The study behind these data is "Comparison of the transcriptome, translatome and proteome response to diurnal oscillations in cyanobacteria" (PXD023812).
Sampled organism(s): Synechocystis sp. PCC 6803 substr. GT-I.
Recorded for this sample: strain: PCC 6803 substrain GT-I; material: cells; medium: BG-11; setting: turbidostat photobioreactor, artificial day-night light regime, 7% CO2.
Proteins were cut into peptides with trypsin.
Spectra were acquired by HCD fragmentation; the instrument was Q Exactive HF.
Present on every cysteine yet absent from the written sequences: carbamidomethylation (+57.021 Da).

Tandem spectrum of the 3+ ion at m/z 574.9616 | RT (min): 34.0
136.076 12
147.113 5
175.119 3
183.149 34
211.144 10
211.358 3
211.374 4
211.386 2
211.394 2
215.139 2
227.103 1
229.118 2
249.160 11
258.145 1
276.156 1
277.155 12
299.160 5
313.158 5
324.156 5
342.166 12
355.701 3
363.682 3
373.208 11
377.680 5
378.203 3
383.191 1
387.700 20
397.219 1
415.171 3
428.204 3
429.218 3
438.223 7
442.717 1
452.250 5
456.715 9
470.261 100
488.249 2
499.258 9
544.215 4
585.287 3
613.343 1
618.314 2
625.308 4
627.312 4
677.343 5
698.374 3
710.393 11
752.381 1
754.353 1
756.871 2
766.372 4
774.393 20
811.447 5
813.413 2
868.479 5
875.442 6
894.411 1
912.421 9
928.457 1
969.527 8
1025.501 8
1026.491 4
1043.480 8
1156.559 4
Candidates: {"PIYNHETGLLDPPEK": "almost certain"}
Modified residues: none; Theoretical neutral mass: 1721.8625 Da; Share of listed intensity explained: 66%; Bond coverage: 13 of 14; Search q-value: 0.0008; Observed mass: 1721.863 Da; Residues whose order the peaks leave open: Y3-N4
Fragment ions:
147.11: y1
276.16: y2
373.21: y3
470.26: y4
585.29: y5
698.37: y6
811.45: y7
868.48: y8
969.53: y9
618.31: y11²⁺
756.87: y13²⁺
813.41: y14²⁺
211.14: b2
488.25: b4
625.31: b5
313.16: b5²⁺
754.35: b6
377.68: b6²⁺
428.20: b7²⁺
912.42: b8
456.72: b8²⁺
1025.50: b9
627.31: b11²⁺
258.15: y2-H2O
452.25: y4-H2O
894.41: b8-H2O
183.15: a2
227.10: internal PE
229.12: internal LD
249.16: internal IY-CO
277.16: internal IY
324.16: internal PPE
415.17: internal YNH
544.22: internal YNHE
136.08: immonium Y